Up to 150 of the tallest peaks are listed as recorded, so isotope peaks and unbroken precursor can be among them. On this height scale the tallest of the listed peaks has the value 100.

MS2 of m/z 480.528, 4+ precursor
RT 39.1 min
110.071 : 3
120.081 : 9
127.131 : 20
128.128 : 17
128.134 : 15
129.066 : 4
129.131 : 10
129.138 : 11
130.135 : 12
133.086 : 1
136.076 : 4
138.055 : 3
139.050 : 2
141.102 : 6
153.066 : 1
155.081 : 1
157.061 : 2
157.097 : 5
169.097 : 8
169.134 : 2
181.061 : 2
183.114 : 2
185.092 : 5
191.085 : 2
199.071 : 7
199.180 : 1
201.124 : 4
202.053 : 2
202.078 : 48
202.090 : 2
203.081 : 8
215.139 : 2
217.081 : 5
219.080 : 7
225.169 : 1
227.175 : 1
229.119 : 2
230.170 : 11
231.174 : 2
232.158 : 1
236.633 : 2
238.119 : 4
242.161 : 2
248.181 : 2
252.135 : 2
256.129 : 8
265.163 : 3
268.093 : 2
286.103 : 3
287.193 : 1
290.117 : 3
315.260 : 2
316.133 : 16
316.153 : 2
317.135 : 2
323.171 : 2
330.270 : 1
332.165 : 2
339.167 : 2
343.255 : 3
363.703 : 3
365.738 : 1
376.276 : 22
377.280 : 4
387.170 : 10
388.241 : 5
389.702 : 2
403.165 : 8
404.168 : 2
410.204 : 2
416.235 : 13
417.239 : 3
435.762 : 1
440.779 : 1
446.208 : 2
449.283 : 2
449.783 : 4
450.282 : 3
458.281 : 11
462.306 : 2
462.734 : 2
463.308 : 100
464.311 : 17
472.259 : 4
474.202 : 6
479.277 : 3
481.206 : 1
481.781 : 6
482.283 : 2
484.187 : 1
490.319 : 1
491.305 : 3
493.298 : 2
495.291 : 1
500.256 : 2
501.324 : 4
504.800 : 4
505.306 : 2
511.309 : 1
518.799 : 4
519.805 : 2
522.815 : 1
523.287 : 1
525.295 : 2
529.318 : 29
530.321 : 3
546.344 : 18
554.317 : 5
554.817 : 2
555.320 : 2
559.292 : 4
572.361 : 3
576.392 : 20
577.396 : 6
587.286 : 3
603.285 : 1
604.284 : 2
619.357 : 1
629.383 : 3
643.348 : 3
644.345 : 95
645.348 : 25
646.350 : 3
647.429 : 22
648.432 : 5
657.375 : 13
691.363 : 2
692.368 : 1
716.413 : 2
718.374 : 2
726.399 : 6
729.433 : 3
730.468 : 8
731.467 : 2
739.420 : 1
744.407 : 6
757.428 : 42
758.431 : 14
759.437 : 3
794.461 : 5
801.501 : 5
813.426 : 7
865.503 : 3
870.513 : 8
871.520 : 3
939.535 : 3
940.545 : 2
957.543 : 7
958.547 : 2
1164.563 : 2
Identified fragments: tag reporter 127.131 | tag reporter 128.128 | tag reporter 128.134 | tag reporter 129.131 | tag reporter 129.138 | tag reporter 130.135 | int(PA-28) 141.102 | int(SP-28) 157.097 | int(PA) 169.097 | int(LS-18) 183.114 | int(SP) 185.092 | int(AM(+15.99)-28) 191.085 | int(LL-28) 199.180 | int(LS) 201.124 | int(AM(+15.99)) 219.080 | int(LL) 227.175 | int(LD) 229.119 | tag ion 230.170 | tag ion+i 231.174 | y2(2+) 232.158 | int(SPA-18) 238.119 | int(SPA) 256.129 | b1 287.193 | int(AM(+15.99)A) 290.117 | int(PAM(+15.99)) 316.133 | int(PAM(+15.99))+i 317.135 | int(M(+15.99)AI) 332.165 | y1 376.276 | y1+i 377.280 | int(PAM(+15.99)A) 387.170 | a2 388.241 | int(SPAM(+15.99)) 403.165 | int(SPAM(+15.99))+i 404.168 | b2 416.235 | b2+i 417.239 | y2 463.308 | y2+i 464.311 | y8-64(2+) 493.298 | int(PAM(+15.99)AI) 500.256 | a3 501.324 | b3-18 511.309 | y8(2+) 525.295 | b3 529.318 | b3+i 530.321 | y3 576.392 | y3+i 577.396 | int(PAM(+15.99)AIS) 587.286 | b4 644.345 | b4+i 645.348 | b4+2i 646.350 | y4 647.429 | y4+i 648.432 | a5 729.433 | y5-64 730.468 | y5-64+i 731.467 | b5-18 739.420 | b5 757.428 | b5+i 758.431 | b5+2i 759.437 | y5 794.461 | y6-64 801.501 | y6 865.503 | b6 870.513 | b6+i 871.520 | b7-18 939.535 | b7-18+i 940.545 | b7 957.543 | b7+i 958.547
Putative peptide: (+229.16)-GELDLLSPAM(+15.99)AISK(+229.16) 99%
Monoisotopic mass: 1918.0851 Da; Bond coverage: 13 of 13; Observed mass: 1918.083 Da

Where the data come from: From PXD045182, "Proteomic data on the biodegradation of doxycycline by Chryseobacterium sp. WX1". Sample species: Chryseobacterium sp. P567. Enzyme: trypsin. Acquisition details: instrument Orbitrap Exploris 480, fragmentation HCD.